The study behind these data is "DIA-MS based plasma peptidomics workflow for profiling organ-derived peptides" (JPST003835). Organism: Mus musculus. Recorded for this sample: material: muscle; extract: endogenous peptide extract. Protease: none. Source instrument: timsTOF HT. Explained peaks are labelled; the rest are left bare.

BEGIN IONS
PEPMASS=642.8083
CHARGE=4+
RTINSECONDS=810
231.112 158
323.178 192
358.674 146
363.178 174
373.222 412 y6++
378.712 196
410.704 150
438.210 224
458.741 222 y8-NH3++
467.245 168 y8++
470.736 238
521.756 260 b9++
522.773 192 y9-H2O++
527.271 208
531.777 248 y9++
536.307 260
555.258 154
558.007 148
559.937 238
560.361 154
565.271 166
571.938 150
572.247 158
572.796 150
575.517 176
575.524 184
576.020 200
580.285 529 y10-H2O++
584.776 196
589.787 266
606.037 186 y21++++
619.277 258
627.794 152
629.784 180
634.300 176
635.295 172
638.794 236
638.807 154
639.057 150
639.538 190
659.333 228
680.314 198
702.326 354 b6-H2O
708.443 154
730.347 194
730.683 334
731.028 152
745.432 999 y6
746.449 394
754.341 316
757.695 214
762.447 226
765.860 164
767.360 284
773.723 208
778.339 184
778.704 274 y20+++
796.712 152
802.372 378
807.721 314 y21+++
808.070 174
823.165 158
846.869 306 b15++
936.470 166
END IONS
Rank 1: FSQQTQHKGFAMDEGMSQVRKQ
Probability: 0.90
PTMs: none | Elemental formula: C108H170N34O35S2 | Precursor error: +1.2 ppm | Intensity explained: 30% | Bonds covered: 7 of 21